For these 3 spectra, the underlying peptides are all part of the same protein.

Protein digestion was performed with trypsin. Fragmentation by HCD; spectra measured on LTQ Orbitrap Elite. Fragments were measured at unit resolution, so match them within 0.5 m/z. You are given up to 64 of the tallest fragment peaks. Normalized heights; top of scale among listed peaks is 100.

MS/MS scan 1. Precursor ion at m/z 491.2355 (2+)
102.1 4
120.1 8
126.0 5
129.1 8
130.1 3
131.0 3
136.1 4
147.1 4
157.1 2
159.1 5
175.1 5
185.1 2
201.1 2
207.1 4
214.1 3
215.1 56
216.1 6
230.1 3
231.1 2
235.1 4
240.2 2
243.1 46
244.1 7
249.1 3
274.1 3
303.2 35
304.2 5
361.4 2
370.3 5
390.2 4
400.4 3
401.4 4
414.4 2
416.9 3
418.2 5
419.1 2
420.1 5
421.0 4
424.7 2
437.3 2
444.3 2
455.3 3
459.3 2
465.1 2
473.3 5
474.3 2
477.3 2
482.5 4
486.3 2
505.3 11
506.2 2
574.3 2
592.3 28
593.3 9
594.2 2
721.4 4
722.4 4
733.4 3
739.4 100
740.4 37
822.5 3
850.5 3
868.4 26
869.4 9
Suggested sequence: IEFSSDQR (0.99)
Labelled peaks:
102.1 4 unassigned
120.1 8 imm F
126.0 5 unassigned
129.1 8 unassigned
130.1 3 unassigned
131.0 3 unassigned
136.1 4 unassigned
147.1 4 unassigned
157.1 2 y1-H2O
159.1 5 unassigned
175.1 5 y1
185.1 2 unassigned
201.1 2 unassigned
207.1 4 unassigned
214.1 3 unassigned
215.1 56 a2
216.1 6 unassigned
230.1 3 unassigned
231.1 2 unassigned
235.1 4 unassigned
240.2 2 unassigned
243.1 46 b2
244.1 7 unassigned
249.1 3 unassigned
274.1 3 unassigned
303.2 35 y2
304.2 5 unassigned
361.4 2 unassigned
370.3 5 unassigned
390.2 4 b3
400.4 3 unassigned
401.4 4 unassigned
414.4 2 unassigned
416.9 3 unassigned
418.2 5 y3
419.1 2 unassigned
420.1 5 unassigned
421.0 4 unassigned
424.7 2 unassigned
437.3 2 unassigned
444.3 2 unassigned
455.3 3 unassigned
459.3 2 b4-H2O
465.1 2 unassigned
473.3 5 unassigned
474.3 2 unassigned
477.3 2 b4
482.5 4 unassigned
486.3 2 unassigned
505.3 11 y4
506.2 2 y4 M+1
574.3 2 y5-H2O
592.3 28 y5
593.3 9 y5 M+1
594.2 2 unassigned
721.4 4 y6-H2O
722.4 4 y6-NH3
733.4 3 unassigned
739.4 100 y6
740.4 37 y6 M+1
822.5 3 unassigned
850.5 3 y7-H2O
868.4 26 y7
869.4 9 y7 M+1

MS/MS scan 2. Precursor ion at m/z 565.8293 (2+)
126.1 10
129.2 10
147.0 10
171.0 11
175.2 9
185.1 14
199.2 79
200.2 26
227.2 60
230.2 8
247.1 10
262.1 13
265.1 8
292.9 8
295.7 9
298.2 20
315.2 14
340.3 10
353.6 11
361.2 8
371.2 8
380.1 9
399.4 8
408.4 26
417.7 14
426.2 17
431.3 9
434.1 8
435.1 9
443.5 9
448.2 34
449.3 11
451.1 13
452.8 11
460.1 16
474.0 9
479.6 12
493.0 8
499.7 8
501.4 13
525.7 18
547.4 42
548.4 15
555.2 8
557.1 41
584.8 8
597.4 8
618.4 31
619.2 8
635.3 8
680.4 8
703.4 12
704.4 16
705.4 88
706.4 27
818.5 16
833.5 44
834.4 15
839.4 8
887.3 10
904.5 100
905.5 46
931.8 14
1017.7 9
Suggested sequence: LLAQSAVSVSR (0.99)
Labelled peaks:
126.1 10 unassigned
129.2 10 unassigned
147.0 10 unassigned
171.0 11 unassigned
175.2 9 y1
185.1 14 unassigned
199.2 79 a2
200.2 26 unassigned
227.2 60 b2
230.2 8 unassigned
247.1 10 unassigned
262.1 13 y2
265.1 8 y5-H2O²⁺
292.9 8 unassigned
295.7 9 unassigned
298.2 20 b3
315.2 14 unassigned
340.3 10 unassigned
353.6 11 unassigned
361.2 8 y3
371.2 8 unassigned
380.1 9 unassigned
399.4 8 unassigned
408.4 26 b4-H2O or y8-H2O²⁺
417.7 14 unassigned
426.2 17 b4
431.3 9 y4-NH3
434.1 8 unassigned
435.1 9 unassigned
443.5 9 unassigned
448.2 34 y4
449.3 11 y4 M+1
451.1 13 unassigned
452.8 11 y9²⁺
460.1 16 unassigned
474.0 9 unassigned
479.6 12 unassigned
493.0 8 unassigned
499.7 8 unassigned
501.4 13 unassigned
525.7 18 unassigned
547.4 42 y5
548.4 15 y5 M+1
555.2 8 unassigned
557.1 41 parent-H2O²⁺
584.8 8 unassigned
597.4 8 unassigned
618.4 31 y6
619.2 8 y6 M+1
635.3 8 unassigned
680.4 8 unassigned
703.4 12 unassigned
704.4 16 unassigned
705.4 88 y7
706.4 27 y7 M+1
818.5 16 unassigned
833.5 44 y8
834.4 15 y8 M+1
839.4 8 unassigned
887.3 10 unassigned
904.5 100 y9
905.5 46 y9 M+1
931.8 14 unassigned
1017.7 9 y10

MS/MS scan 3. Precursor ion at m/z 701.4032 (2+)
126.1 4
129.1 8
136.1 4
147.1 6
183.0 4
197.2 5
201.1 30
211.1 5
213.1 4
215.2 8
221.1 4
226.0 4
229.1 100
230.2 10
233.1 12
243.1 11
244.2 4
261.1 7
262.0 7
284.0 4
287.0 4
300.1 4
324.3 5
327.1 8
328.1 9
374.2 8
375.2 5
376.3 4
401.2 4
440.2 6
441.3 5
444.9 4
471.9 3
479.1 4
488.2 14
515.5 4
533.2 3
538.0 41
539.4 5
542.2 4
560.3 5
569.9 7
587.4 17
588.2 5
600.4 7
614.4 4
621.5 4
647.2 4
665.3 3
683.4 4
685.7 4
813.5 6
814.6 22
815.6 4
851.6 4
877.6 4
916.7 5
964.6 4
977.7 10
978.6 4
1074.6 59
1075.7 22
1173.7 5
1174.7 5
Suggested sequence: VEVPYINVIIDK (0.99)
Labelled peaks:
126.1 4 unassigned
129.1 8 y1-H2O
136.1 4 imm Y
147.1 6 y1
183.0 4 unassigned
197.2 5 unassigned
201.1 30 a2
211.1 5 b2-H2O
213.1 4 unassigned
215.2 8 unassigned
221.1 4 unassigned
226.0 4 unassigned
229.1 100 b2
230.2 10 unassigned
233.1 12 unassigned
243.1 11 unassigned
244.2 4 unassigned
261.1 7 unassigned
262.0 7 unassigned
284.0 4 unassigned
287.0 4 unassigned
300.1 4 a3
324.3 5 unassigned
327.1 8 unassigned
328.1 9 b3
374.2 8 unassigned
375.2 5 y3
376.3 4 unassigned
401.2 4 unassigned
440.2 6 unassigned
441.3 5 unassigned
444.9 4 unassigned
471.9 3 unassigned
479.1 4 unassigned
488.2 14 y4
515.5 4 unassigned
533.2 3 unassigned
538.0 41 y9²⁺
539.4 5 unassigned
542.2 4 unassigned
560.3 5 a5
569.9 7 unassigned
587.4 17 y5
588.2 5 unassigned
600.4 7 unassigned
614.4 4 unassigned
621.5 4 unassigned
647.2 4 unassigned
665.3 3 unassigned
683.4 4 unassigned
685.7 4 unassigned
813.5 6 unassigned
814.6 22 y7
815.6 4 unassigned
851.6 4 unassigned
877.6 4 unassigned
916.7 5 unassigned
964.6 4 unassigned
977.7 10 y8
978.6 4 y8 M+1
1074.6 59 y9
1075.7 22 y9 M+1
1173.7 5 y10
1174.7 5 y10 M+1

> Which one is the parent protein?
Type I restriction enzyme endonuclease subunit (Ccel_2726, B8I7G6, Ruminiclostridium cellulolyticum).

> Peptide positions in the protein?
LLAQSAVSVSR (305-315), IEFSSDQR (868-875), VEVPYINVIIDK (973-984).

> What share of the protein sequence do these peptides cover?
Residue count: 31 covered of 1041 total (3%).